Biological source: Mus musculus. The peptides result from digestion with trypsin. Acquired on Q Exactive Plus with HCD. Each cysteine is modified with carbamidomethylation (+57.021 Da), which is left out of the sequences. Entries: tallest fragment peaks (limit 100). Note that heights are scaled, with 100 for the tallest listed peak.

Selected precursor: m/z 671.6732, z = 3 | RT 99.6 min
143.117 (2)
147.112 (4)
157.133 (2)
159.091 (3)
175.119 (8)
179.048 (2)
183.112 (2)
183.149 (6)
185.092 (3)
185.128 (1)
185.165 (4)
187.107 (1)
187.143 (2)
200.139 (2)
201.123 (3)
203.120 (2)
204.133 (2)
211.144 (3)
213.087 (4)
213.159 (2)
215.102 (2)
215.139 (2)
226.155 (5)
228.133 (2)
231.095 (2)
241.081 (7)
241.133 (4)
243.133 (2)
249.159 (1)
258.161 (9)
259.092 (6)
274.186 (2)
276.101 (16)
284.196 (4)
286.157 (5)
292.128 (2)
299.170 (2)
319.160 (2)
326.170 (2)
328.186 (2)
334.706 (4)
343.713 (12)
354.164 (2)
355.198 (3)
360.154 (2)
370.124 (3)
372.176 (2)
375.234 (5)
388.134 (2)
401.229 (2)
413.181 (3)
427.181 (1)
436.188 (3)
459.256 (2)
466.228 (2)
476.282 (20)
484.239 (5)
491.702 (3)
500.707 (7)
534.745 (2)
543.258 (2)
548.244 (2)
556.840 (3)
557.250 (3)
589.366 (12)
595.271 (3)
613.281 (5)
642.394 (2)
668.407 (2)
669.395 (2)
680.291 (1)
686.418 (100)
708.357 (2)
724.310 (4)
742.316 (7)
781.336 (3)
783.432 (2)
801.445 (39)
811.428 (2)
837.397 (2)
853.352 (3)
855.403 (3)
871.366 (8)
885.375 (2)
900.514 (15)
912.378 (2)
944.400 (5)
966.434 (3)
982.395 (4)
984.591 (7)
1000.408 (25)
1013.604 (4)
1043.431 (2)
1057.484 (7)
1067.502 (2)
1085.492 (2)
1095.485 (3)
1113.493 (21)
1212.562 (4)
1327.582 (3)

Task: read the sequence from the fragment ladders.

From precursor m/z 671.6732 and charge 3+, the neutral mass comes to 2011.998 Da.

Stepping through the y ions from the C-terminus, beginning from water plus a proton (19.018):
y1 175.119: +156.101 = R
y2 274.186: +99.067 = V
y3 375.234: +101.048 = T
y4 476.282: +101.048 = T
y5 589.366: +113.084 = L/I
y6 686.418: +97.052 = P
y7 801.445: +115.027 = D
y8 900.514: +99.069 = V
y9 1013.604: +113.090 = L/I
Last y ion to MH+: 999.40 = a gap, not read here

We read the b series from the N-terminus, starting from a proton (1.007):
b2 226.155: +225.148 = perhaps K + P (order unknown)
b3 355.198: +129.043 = E
b4 484.239: +129.041 = E
b5 613.281: +129.042 = E
b7 871.366: +258.085 = perhaps E + E
b8 1000.408: +129.042 = E
b9 1113.493: +113.085 = L/I
b10 1212.562: +99.069 = V
b11 1327.582: +115.020 = D

Together the steps give (225.148 Da)EEE(258.085 Da)ELVDPLTTVR, with each open stretch written as its mass. Any L could be I.

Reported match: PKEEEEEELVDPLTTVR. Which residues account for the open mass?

225.148 = PK (calculated 225.148)
258.085 = EE (calculated 258.085)
Calculated mass 2011.995 Da; observed 2011.998 Da.

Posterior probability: 0.99
Peak assignments: y1 at 175.119; y2 at 274.186; y3 at 375.234; y4 at 476.282; y5 at 589.366; y6 at 686.418; y6++ at 343.713; y7 at 801.445; y7++ at 401.229; y8 at 900.514; y9 at 1013.604; b2 at 226.155; b3 at 355.198; b4 at 484.239; b5 at 613.281; b7 at 871.366; b7++ at 436.188; b8 at 1000.408; b8++ at 500.707; b9 at 1113.493; b9++ at 557.250; b10 at 1212.562; b11 at 1327.582; y4-NH3 at 459.256; y6-H2O at 668.407; y6-NH3 at 669.395; y6-H2O++ at 334.706; y7-H2O at 783.432; b4-H2O at 466.228; b5-H2O at 595.271; b6-H2O at 724.310; b7-H2O at 853.352; b7-H2O++ at 427.181; b8-H2O at 982.395; b8-H2O++ at 491.702; b9-H2O at 1095.485; b9-H2O++ at 548.244; a9 at 1085.492; internal TV-H2O at 183.112; internal PL-CO at 183.149; internal DP-CO at 185.092; internal LV-CO at 185.165; internal VD-CO at 187.107; internal LT-CO at 187.143; internal TV at 201.123; internal PL at 211.144; internal DP at 213.087; internal LV at 213.159; internal VD at 215.102; internal LT at 215.139; internal EE-CO at 231.095; internal EE-H2O at 241.081; internal EL at 243.133; internal EE at 259.092; internal DPL at 326.170; internal LVD at 328.186; internal EEL-H2O at 354.164; internal EEE-H2O at 370.124; internal EEL at 372.176; internal EEE at 388.134